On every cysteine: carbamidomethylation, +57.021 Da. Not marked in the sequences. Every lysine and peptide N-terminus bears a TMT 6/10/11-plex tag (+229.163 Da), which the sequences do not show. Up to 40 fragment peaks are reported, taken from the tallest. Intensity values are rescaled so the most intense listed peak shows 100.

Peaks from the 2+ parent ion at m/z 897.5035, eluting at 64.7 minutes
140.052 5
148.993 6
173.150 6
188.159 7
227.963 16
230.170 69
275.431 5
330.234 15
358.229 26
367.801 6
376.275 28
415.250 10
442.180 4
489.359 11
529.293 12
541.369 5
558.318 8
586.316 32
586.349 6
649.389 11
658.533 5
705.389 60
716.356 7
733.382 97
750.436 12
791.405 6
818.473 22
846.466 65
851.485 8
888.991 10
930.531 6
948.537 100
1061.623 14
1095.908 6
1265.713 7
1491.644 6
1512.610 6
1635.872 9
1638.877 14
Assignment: QGNGFIPTTCLK (confidence 0.99)
Modified residues: only the fixed ones
Calculated mass: 1792.9911 Da
Backbone bonds with an ion: 11 of 11
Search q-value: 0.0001
Protein: Troponin C, isoform 3 (TpnC73F, P47949)
Protein's organism: Drosophila melanogaster
Residues whose order the peaks leave open: none
Peak annotations: y6 948.54 | b5 733.38 | cleaved tag 230.17 | b6 846.47 | a5 705.39 | b4 586.32 | y1 376.28 | b1 358.23 | a6 818.47 | a1 330.23 | y7 1061.62 | b3 529.29 | y4 750.44 | y2 489.36 | y3 649.39 | precursor-NH3++ 888.99 | b2 415.25 | a4 558.32 | y5 851.49 | b5-NH3 716.36 | y9 1265.71 | y6-H2O 930.53

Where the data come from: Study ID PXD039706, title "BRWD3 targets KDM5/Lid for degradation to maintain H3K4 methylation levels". Sample species: Drosophila melanogaster. The sample: material: embryos; time: 18-24 h after egg laying; extract: anti-HA immunoprecipitation; mixed conditions: BRWD3-HA IP and Oregon-R control IP, 3 replicates each. Proteolysis was carried out with trypsin. Fragment spectra were generated by HCD and measured on Orbitrap Fusion.